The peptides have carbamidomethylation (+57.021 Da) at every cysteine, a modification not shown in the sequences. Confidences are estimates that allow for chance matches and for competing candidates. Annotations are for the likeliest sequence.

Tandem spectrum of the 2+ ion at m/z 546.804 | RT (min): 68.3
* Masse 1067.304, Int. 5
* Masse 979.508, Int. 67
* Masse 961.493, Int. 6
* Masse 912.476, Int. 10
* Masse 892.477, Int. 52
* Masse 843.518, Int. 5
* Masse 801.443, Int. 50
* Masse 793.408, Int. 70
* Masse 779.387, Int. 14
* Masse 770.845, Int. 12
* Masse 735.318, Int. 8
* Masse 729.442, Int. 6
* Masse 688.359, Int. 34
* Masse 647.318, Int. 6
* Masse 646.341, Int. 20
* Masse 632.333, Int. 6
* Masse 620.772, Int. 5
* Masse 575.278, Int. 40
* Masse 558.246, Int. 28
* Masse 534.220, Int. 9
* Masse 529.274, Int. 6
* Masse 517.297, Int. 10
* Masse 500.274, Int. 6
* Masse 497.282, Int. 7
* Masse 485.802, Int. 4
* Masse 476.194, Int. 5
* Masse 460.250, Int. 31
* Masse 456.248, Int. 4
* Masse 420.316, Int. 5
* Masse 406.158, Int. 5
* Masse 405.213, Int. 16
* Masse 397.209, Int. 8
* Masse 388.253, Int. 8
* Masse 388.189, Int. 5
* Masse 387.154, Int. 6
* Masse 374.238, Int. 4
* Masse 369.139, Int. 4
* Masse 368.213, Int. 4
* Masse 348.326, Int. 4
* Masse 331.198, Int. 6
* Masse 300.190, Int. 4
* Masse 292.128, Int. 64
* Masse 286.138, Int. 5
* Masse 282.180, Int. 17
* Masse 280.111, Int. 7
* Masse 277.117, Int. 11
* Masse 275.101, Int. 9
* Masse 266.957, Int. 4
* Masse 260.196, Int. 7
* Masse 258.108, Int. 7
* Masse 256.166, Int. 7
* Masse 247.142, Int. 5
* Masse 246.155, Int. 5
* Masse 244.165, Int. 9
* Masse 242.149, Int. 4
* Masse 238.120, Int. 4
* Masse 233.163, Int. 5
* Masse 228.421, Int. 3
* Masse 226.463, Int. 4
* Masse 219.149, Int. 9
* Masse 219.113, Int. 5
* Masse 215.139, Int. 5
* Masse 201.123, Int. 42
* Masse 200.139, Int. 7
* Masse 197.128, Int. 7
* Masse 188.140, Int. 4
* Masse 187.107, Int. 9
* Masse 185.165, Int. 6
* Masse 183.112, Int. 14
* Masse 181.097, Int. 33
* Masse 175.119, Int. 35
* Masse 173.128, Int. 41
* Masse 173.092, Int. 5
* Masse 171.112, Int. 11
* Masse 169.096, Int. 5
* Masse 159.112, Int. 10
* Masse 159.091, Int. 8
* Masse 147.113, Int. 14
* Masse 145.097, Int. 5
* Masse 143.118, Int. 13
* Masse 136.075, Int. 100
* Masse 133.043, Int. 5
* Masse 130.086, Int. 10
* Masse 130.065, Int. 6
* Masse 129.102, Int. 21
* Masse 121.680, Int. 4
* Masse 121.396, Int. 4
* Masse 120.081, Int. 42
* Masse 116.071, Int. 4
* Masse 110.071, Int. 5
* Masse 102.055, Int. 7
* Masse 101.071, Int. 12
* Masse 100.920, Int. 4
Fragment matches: 101.071 is imm. Q | 102.055 is imm. E | 120.081 is imm. F | 129.102 is y1-H2O | 130.086 is y1-NH3 | 147.113 is y1 | 173.128 is a2 | 183.112 is b2-H2O | 201.123 is b2 | 260.196 is y2 | 282.180 is b3-H2O | 300.190 is b3 | 369.139 is internal EEQ-H2O | 387.154 is internal EEQ | 388.253 is y3 | 397.209 is y6++ | 406.158 is internal FEE | 500.274 is y4-NH3 | 517.297 is y4 | 534.220 is internal FEEQ | 646.341 is y5 | 793.408 is y6 | 892.477 is y7 | 961.493 is y8-H2O | 979.508 is y8
Possible peptides:
1. ISVFEEQLK [0.90]
Chemical formula: C50H81N11O16
Backbone bonds with an ion: 8 of 8
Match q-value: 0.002
Observed mass: 1091.593 Da
Residues the ladder does not order: none

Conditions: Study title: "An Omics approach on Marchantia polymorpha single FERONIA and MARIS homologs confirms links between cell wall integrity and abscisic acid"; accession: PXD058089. organism=Marchantia polymorpha. Sample conditions: run type: fraction series; material: thallus with rhizoids; pooled conditions: Tak-1, Tak-2, Mpfer-1, Mpmri-1; extract: strong cation exchange fractionation; fraction: SCX fraction 6. Cleavage enzyme: trypsin. These are HCD spectra acquired on Q Exactive Plus.